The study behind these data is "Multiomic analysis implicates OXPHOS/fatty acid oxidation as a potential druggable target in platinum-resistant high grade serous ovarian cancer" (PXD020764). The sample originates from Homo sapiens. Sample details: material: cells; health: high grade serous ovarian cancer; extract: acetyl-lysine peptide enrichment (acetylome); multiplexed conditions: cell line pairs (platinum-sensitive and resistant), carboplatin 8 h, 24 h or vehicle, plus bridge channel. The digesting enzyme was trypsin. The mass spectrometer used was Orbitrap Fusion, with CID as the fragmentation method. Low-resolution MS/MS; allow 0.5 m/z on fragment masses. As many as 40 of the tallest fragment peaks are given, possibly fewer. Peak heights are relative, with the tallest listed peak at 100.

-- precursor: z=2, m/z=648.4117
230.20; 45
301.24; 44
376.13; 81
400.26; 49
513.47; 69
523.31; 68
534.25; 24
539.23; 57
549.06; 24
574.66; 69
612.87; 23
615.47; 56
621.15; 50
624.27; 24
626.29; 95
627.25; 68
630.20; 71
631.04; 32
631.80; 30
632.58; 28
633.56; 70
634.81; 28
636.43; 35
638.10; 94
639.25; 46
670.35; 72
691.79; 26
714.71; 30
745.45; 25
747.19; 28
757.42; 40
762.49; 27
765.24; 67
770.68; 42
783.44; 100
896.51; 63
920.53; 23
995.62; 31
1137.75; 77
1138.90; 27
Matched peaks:
  376.13 y1
  539.23 y2
  670.35 y3
  783.44 y4
  896.51 y5
  995.62 y6
  301.24 b1
  400.26 b2
  513.47 b3
  626.29 b4
  757.42 b5
  920.53 b6
Candidates, best first: {"(+229.16)-AVLIMYK(+229.16)": "almost certain, 99%"}
Mods: a TMT 6/10/11-plex tag on the N-terminus and a TMT 6/10/11-plex tag on K7